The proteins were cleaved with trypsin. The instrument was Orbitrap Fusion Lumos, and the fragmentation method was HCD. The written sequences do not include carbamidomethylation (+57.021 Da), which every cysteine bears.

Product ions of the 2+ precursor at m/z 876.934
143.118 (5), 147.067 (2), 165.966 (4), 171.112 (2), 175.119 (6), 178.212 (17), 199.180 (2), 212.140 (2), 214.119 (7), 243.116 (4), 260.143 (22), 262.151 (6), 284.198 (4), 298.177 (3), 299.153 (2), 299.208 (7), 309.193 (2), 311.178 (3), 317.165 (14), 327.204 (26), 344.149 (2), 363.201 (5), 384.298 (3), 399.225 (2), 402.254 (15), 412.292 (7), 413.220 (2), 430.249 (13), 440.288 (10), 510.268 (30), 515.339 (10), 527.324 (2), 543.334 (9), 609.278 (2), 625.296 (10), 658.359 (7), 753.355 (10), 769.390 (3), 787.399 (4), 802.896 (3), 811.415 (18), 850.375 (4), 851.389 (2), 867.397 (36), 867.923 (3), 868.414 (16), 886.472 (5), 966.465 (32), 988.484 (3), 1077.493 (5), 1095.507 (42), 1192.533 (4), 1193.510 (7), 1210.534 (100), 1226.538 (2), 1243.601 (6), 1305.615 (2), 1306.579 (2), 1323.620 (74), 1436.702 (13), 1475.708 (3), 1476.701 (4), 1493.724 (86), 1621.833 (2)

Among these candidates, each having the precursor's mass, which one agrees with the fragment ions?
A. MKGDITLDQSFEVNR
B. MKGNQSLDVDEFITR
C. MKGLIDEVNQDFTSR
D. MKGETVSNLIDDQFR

MKGLIDEVNQDFTSR, listed as C.

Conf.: 0.99
Labelled peaks: 143.12 -> int(GL-28), 171.11 -> int(GL), 175.12 -> y1, 214.12 -> int(VN), 243.12 -> b2-17, 260.14 -> b2, 262.15 -> y2, 284.20 -> int(GLI), 299.15 -> b3-18, 299.21 -> int(KGL), 317.17 -> b3, 344.15 -> int(DEV), 363.20 -> y3, 399.23 -> int(GLID), 402.25 -> a4, 412.29 -> int(KGLI), 413.22 -> b4-17, 430.25 -> b4, 510.27 -> y4, 515.34 -> a5, 543.33 -> b5, 625.30 -> y5, 658.36 -> b6, 753.36 -> y6, 769.39 -> b7-18, 787.40 -> b7, 802.90 -> y14-17^2, 811.42 -> y14^2, 850.38 -> y7-17, 867.40 -> y7, 867.92 -> precursor-18^2, 868.41 -> precursor-17^2, 886.47 -> b8, 966.47 -> y8, 1077.49 -> y9-18, 1095.51 -> y9, 1192.53 -> y10-18, 1193.51 -> y10-17, 1210.53 -> y10, 1243.60 -> b11, 1305.62 -> y11-18, 1323.62 -> y11, 1436.70 -> y12, 1475.71 -> y13-18, 1476.70 -> y13-17, 1493.72 -> y13, 1621.83 -> y14